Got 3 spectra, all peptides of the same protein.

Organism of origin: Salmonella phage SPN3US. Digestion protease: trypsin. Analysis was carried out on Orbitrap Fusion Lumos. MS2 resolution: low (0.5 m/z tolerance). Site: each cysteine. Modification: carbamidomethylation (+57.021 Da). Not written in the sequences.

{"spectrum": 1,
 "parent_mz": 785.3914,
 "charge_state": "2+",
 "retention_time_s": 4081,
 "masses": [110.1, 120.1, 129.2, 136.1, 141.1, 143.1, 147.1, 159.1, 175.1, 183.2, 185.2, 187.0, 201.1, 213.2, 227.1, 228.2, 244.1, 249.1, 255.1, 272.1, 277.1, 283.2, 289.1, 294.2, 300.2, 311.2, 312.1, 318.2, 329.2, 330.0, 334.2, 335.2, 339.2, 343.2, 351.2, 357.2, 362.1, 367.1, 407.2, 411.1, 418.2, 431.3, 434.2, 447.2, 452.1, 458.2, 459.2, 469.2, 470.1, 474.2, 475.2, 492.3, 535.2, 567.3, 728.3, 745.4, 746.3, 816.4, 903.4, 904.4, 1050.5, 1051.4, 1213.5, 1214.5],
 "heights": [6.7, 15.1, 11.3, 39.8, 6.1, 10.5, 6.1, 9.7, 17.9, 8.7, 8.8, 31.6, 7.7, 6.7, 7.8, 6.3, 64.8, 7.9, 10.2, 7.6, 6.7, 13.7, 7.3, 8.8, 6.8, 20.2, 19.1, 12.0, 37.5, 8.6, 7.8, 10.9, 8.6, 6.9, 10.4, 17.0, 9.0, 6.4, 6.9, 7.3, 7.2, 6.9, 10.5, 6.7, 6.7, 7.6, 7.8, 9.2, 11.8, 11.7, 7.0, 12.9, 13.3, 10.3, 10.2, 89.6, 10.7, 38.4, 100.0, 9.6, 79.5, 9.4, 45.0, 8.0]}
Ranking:
- GEGLYFSAPITVCR 0.99
Annotation:
immonium F: 120.1
immonium Y: 136.1
a2: 159.1
y1: 175.1
b2: 187.0
b3: 244.1
a4: 329.2
y2: 335.2
b4-H2O: 339.2
b4: 357.2
y3: 434.2
a5: 492.3
y4: 535.2
y6-NH3: 728.3
y6: 745.4
y6 isotope: 746.3
y7: 816.4
y8: 903.4
y9: 1050.5
y9 isotope: 1051.4
y10: 1213.5
y10 isotope: 1214.5

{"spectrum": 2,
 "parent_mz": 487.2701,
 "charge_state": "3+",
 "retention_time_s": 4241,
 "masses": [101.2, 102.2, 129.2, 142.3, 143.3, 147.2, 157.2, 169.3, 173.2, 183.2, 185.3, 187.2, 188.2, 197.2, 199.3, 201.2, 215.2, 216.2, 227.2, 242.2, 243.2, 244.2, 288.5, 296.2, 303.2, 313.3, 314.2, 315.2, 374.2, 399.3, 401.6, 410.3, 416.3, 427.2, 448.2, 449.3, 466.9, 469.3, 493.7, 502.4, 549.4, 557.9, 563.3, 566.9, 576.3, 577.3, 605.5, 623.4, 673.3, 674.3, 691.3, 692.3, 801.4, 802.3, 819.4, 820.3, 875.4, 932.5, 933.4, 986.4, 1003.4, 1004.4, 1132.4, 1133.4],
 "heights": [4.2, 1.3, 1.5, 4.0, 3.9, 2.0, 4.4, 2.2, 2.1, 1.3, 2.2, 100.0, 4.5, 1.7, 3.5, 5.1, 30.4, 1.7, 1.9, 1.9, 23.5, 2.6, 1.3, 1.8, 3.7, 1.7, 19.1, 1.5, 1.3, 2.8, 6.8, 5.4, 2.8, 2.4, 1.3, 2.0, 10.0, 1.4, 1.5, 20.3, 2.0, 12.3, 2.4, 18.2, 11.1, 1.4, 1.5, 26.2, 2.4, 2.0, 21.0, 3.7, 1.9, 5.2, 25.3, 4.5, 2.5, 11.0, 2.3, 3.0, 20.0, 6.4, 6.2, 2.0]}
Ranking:
- TIIEALQDCLRK 0.99
Annotation:
a2: 187.2
b2: 215.2
y2: 303.2
y3-NH3: 399.3
y6++: 410.3
y3: 416.3
y7++: 466.9
y8++: 502.4
y9-H2O++: 557.9
y9++: 566.9
y4: 576.3
y4 isotope: 577.3
y10++: 623.4
y5-H2O: 673.3
y5: 691.3
y5 isotope: 692.3
y6-NH3: 802.3
y6: 819.4
y6 isotope: 820.3
y7: 932.5
y7 isotope: 933.4
y8-NH3: 986.4
y8: 1003.4
y8 isotope: 1004.4
y9: 1132.4
y9 isotope: 1133.4

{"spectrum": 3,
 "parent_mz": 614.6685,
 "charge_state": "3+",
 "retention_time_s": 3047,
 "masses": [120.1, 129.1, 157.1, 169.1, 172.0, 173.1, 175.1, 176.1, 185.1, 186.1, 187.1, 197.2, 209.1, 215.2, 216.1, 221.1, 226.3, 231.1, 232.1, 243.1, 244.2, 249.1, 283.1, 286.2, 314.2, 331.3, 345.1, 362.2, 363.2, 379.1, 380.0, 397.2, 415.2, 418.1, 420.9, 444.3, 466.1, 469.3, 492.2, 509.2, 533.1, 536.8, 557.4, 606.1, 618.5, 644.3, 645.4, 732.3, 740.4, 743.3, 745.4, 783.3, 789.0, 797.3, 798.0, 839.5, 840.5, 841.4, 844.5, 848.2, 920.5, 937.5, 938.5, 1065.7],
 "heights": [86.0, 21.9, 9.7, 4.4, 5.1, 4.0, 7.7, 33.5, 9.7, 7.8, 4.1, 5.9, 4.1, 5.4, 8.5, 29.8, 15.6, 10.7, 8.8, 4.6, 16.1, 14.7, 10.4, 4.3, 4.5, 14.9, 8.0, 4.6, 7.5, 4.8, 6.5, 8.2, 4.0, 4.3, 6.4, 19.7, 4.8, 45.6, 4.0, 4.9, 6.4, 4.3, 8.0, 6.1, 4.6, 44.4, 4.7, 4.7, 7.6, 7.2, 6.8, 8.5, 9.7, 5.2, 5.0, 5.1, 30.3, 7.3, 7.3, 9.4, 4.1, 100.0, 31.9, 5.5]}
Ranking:
- FTNENGNKPPVSLIVGR 0.99
Annotation:
immonium F: 120.1
y1-H2O: 157.1
y1: 175.1
y2-NH3: 215.2
a2: 221.1
b2-H2O: 231.1
y2: 232.1
b2: 249.1
y3-NH3: 314.2
y3: 331.3
b3-H2O: 345.1
b3: 363.2
y8++: 420.9
y4: 444.3
y9++: 469.3
b4: 492.2
y5: 557.4
y6: 644.3
y6 isotope: 645.4
y14++: 740.4
y8: 840.5
y8 isotope: 841.4
y16++: 848.2
y9-NH3: 920.5
y9: 937.5
y9 isotope: 938.5
y10: 1065.7

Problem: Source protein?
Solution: Uncharacterized protein (SPN3US_0029, G5DEC2).

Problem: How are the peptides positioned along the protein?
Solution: GEGLYFSAPITVCR (50-63), TIIEALQDCLRK (64-75), FTNENGNKPPVSLIVGR (83-99).

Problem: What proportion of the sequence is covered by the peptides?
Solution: Coverage = 43/217 residues = 20%.